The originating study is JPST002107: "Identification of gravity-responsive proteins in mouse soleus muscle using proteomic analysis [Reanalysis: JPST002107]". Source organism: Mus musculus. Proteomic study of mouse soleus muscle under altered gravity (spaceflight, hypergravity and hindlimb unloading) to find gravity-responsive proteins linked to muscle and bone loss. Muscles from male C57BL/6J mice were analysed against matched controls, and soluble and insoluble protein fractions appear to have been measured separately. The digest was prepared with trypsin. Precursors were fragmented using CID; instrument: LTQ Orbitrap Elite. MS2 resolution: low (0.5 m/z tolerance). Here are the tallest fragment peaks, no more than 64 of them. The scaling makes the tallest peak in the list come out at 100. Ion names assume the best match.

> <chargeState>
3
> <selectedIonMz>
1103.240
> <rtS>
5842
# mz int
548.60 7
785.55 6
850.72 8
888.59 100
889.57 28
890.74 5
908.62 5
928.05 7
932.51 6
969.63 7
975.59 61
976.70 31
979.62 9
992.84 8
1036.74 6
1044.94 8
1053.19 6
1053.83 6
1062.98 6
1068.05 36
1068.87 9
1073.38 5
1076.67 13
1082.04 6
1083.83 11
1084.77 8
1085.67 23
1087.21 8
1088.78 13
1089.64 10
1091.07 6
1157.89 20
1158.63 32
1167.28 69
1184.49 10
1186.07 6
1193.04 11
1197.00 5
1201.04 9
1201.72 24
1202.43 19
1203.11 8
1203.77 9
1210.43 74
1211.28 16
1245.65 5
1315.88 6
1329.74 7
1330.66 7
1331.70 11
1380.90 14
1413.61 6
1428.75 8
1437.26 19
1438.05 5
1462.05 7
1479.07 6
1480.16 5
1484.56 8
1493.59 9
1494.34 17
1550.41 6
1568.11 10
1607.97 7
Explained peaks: 850.72 (b16^2+), 888.59 (y8), 889.57 (y8 13C), 975.59 (y9), 976.70 (y9 13C), 979.62 (b18-H2O^2+), 1053.19 (b19^2+), 1088.78 (y10), 1089.64 (y10 13C), 1157.89 (b21-H2O^2+), 1201.04 (b22-H2O^2+), 1210.43 (b22^2+), 1329.74 (b13), 1331.70 (y12), 1484.56 (b28-H2O^2+), 1493.59 (b28^2+), 1607.97 (y14)
ID: QAGVATKGPNEYIQEIEFENLSPGSVIIFR at M+1
P(correct): 0.50
Could also be: QAGVATKGPNEYIQ(+0.98)EIEFENLSPGSVIIFR (0.10); Q(+0.98)AGVATKGPNEYIQEIEFENLSPGSVIIFR (0.10); QAGVATKGPN(+0.98)EYIQEIEFENLSPGSVIIFR (0.10)